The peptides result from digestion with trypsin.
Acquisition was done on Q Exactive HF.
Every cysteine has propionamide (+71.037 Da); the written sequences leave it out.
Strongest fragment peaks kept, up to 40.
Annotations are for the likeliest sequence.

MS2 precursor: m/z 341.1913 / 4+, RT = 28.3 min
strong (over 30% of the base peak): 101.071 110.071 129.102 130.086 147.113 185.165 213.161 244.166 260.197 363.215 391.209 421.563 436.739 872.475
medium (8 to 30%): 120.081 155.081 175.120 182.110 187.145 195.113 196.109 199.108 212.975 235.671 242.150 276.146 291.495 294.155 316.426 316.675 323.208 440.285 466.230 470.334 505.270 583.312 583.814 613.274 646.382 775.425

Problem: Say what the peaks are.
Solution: {"129.102": "y1-H2O", "110.071": "H immonium", "147.113": "y1", "436.739": "y7^2+", "260.197": "y2", "130.086": "y1-NH3", "391.209": "PGVH internal", "872.475": "y7", "421.563": "y11^3+", "583.814": "y10^2+ isotope", "583.312": "y10^2+", "316.426": "y11^4+", "291.495": "y7^3+", "316.675": "y11^4+ isotope", "505.270": "y8^2+", "294.155": "GVH internal", "646.382": "y5", "775.425": "y6"}

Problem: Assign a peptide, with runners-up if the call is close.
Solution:
1. VPGVHPEKEELK [confident, 99%]